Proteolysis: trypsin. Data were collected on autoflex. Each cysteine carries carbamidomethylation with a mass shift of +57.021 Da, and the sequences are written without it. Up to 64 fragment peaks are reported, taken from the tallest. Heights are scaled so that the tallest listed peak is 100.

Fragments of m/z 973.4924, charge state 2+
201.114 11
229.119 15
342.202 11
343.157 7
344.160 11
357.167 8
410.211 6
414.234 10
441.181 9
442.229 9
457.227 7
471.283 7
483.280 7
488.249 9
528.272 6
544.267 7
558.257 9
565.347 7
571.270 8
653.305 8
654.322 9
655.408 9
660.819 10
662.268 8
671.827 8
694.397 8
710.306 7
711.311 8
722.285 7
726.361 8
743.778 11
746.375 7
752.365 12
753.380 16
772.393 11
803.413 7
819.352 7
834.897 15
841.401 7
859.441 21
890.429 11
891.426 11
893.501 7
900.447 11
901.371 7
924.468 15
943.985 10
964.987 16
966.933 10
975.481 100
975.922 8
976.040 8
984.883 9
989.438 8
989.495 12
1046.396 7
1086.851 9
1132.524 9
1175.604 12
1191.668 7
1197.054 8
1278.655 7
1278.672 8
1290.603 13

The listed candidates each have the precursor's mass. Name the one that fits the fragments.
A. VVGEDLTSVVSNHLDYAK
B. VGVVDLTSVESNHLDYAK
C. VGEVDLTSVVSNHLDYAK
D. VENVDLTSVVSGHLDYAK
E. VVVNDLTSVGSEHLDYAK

D. Matching b and y ions: 2 for A, 2 for B, 2 for C, 10 for D and 2 for E.

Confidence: 99%
Fragment assignments: 746.38 = y6+; 803.41 = y7+ +G; 890.43 = y8+ +S; 989.50 = y9+ +V; 1175.60 = y11+ +SV; 859.44 = y16++; 229.12 = b2+ +VE; 343.16 = b3+ +N; 442.23 = b4+ +V; 900.45 = b17++; 653.31 = b6-NH3+; 753.38 = b7-H2O+; 841.40 = b8-NH3+; 660.82 = b13-NH3++; 891.43 = b17-H2O++; 414.23 = a4+; 964.99 = precursor-NH3++